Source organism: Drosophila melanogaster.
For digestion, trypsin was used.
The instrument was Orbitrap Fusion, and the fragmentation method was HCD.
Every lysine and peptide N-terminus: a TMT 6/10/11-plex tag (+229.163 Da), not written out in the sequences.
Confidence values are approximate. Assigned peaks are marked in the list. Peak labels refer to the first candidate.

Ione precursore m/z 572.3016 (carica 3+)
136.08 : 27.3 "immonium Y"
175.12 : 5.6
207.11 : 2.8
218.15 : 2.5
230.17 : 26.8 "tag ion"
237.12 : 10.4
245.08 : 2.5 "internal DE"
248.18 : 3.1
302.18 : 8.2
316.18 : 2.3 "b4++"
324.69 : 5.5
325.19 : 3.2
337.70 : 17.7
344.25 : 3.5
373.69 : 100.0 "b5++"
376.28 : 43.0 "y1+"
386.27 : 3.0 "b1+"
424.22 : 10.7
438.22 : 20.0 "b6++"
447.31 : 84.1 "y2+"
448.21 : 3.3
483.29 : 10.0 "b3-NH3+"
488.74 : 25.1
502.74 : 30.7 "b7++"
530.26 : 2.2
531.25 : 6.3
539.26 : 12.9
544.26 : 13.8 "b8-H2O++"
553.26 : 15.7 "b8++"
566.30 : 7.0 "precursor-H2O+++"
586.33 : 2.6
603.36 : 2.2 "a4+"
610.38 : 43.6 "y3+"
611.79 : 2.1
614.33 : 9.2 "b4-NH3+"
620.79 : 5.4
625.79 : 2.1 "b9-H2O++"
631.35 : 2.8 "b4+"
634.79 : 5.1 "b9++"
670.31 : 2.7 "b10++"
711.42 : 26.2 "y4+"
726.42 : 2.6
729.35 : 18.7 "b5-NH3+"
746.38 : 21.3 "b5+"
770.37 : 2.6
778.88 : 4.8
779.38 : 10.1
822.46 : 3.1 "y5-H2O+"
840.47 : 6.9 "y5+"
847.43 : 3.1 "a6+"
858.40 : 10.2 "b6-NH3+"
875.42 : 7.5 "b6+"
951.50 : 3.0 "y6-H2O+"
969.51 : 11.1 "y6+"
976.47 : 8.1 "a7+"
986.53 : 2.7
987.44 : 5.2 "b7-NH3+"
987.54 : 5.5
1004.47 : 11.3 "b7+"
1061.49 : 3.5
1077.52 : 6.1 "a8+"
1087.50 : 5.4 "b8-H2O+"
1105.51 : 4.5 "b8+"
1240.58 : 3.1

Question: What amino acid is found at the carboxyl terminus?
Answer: It is lysine (K).

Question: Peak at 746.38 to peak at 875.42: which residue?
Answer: A residue mass of 129.04, that of glutamate (E), matches the observed gap of 129.04.

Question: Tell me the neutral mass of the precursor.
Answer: The calculation (m/z − 1.00728) × 3 returns 1713.883 Da.

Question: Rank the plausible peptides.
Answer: RGGMDEETYAK
Est. probability: 99%

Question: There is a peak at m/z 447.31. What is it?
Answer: The peak at m/z 447.31 is the ion y2+, which here means the last 2 residues (AK), charge 1+.